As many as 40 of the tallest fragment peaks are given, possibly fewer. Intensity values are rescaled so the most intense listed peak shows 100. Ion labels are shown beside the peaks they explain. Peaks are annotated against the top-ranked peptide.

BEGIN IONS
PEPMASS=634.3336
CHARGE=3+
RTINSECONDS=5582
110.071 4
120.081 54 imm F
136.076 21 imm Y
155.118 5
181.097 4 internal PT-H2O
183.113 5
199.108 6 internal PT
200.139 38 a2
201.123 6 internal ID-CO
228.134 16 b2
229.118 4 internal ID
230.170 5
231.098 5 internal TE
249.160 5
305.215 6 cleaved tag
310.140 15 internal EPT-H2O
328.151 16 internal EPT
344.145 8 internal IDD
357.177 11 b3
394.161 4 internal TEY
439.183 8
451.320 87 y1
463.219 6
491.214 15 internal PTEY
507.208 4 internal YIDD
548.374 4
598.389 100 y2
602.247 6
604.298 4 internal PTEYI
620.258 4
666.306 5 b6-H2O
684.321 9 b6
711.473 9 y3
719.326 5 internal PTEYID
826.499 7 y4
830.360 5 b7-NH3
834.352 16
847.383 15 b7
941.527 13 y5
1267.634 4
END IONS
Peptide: NIEPTEYIDDLFK[TMTpro]
Est. probability: 0.99
Alternatives: none close
Mods: a TMTpro tag on K13 | Elemental formula: C81[13C]7H134N16[15N]2O28 | Precursor error: -0.0 ppm | Intensity explained: 87% | Residues the ladder does not order: N1-I2, P4-E6

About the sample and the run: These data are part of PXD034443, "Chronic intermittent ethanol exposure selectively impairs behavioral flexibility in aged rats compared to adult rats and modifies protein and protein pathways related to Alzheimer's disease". The sample under study is from Rattus norvegicus. Experimental condition: material: hippocampus; time: young adult (8 weeks old at start); tmt mix: ethanol gavage and water gavage rats; fraction: 13. Peptides were produced with trypsin as the protease. Spectra were acquired on Q Exactive HF.